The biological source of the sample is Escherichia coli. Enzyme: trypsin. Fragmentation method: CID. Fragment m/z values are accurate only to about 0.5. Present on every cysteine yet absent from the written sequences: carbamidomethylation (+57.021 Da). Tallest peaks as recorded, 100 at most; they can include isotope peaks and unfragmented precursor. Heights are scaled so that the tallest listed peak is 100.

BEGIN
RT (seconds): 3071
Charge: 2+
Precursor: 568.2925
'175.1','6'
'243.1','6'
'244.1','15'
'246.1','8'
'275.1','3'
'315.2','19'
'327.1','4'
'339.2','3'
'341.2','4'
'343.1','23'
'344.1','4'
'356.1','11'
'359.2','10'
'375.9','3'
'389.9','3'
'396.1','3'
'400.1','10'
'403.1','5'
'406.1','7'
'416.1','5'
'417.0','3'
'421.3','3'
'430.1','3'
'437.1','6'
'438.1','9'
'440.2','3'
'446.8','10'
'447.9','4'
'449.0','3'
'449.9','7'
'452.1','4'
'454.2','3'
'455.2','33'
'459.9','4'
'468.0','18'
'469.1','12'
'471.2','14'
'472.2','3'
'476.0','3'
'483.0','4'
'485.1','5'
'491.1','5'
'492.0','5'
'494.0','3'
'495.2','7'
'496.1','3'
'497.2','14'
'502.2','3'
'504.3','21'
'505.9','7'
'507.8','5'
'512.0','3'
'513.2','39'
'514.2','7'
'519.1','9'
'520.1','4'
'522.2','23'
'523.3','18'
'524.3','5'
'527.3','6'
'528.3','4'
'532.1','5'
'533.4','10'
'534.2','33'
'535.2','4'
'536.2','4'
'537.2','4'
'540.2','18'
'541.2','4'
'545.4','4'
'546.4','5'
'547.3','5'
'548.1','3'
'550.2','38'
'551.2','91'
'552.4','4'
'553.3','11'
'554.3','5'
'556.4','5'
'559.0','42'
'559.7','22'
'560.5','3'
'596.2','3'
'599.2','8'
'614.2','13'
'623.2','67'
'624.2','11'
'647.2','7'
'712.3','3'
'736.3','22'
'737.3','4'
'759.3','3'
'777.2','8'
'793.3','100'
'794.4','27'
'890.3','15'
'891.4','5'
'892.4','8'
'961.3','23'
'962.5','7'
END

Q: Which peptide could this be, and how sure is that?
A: GADVGITM[+31.9898]IAR, 90%

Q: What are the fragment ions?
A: 175.1 [y1], 244.1 [b3], 246.1 [y2], 343.1 [b4], 359.2 [y3], 400.1 [b5], 446.8 [y8^2], 513.2 [b6], 514.2 [b6 13C], 522.2 [y4], 540.2 [y10^2], 559.0 [prec-H2O^2], 596.2 [b7-H2O], 614.2 [b7], 623.2 [y5], 624.2 [y5 13C], 736.3 [y6], 737.3 [y6 13C], 759.3 [b8-H2O], 777.2 [b8], 793.3 [y7], 794.4 [y7 13C], 890.3 [b9], 891.4 [b9 13C], 892.4 [y8], 961.3 [b10], 962.5 [b10 13C]

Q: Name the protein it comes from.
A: NADH-quinone oxidoreductase subunit G (nuoG, Q8XCX2), residues 524 to 534.